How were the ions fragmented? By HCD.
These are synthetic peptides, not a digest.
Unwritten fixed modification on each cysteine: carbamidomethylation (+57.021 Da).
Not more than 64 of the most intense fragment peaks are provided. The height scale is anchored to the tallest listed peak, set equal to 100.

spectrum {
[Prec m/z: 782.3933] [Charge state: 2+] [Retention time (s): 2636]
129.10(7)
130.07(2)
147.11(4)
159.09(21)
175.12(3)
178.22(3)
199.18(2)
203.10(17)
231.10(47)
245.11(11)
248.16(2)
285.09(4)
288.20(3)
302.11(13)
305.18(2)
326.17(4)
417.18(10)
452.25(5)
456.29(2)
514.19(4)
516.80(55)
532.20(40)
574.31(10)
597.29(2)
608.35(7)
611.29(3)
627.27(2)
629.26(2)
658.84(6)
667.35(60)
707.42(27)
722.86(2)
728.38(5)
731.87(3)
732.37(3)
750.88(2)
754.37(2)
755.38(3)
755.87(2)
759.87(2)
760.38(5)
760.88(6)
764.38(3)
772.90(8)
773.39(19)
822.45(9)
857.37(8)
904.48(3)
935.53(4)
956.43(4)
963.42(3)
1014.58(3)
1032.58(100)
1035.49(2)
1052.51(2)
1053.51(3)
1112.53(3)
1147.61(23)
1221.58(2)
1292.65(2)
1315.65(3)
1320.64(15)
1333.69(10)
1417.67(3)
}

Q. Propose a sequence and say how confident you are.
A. TEWDPLDVRFGTK
Assignment confidence: 0.99

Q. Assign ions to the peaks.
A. 147.11: y1, 248.16: y2, 305.18: y3, 452.25: y4, 608.35: y5, 707.42: y6, 822.45: y7, 935.53: y8, 1032.58: y9, 516.80: y9^2, 1147.61: y10, 574.31: y10^2, 1333.69: y11, 667.35: y11^2, 731.87: y12^2, 231.10: b2, 417.18: b3, 532.20: b4, 629.26: b5, 857.37: b7, 956.43: b8, 1112.53: b9, 1417.67: b12, 129.10: y1-18, 1014.58: y9-18, 658.84: y11-17^2, 722.86: y12-18^2, 514.19: b4-18, 203.10: a2, 773.39: p-18^2, 302.11: int. WD, 326.17: int. DPL, 159.09: immonium W, 732.37: y12^2 13C

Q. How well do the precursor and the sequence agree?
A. The mass error is -0.5 ppm, as the calculated m/z is 782.3937.